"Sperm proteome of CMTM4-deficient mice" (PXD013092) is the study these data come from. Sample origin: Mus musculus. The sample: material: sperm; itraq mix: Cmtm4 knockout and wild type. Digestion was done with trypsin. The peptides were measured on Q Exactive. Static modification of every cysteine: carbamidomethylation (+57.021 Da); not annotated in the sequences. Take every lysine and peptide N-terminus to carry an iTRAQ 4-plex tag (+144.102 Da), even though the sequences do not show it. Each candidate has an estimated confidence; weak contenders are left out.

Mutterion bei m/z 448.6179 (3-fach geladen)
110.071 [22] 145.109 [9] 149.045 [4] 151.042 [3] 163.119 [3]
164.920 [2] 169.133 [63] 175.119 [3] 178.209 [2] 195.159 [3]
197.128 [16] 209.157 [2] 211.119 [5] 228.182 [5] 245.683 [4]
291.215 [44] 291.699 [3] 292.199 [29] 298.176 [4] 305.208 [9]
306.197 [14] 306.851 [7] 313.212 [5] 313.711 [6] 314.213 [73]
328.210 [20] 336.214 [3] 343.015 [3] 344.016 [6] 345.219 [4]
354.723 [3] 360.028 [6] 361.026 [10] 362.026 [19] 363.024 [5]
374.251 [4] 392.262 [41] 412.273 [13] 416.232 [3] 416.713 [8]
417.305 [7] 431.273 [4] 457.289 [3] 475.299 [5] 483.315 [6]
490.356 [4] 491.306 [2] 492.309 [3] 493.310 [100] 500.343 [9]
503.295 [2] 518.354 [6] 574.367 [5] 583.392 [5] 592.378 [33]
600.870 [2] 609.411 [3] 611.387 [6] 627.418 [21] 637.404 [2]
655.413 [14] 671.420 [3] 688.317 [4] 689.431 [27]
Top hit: KTHPVTTK 0.99
PTMs: only the fixed ones; Formula: C52[13C]9H106N15[15N]3O15; Mass error: +1.5 ppm; Bonds covered: 7 of 7; Taxon: Mus musculus; Measured neutral mass: 1342.832 Da; Residues whose order the peaks leave open: none
Interpreted peaks:
  291.215 y1
  392.262 y2
  493.310 y3
  592.378 y4
  689.431 y5
  345.219 y5++
  417.305 b1
  209.157 b1++
  518.354 b2
  655.413 b3
  328.210 b3++
  374.251 y2-H2O
  475.299 y3-H2O
  574.367 y4-H2O
  671.420 y5-H2O
  336.214 y5-H2O++
  500.343 b2-H2O
  637.404 b3-H2O
  490.356 a2
  627.418 a3
  169.133 internal PV-CO
  197.128 internal PV
  298.176 internal PVT
  110.071 H immonium
  145.109 intact tag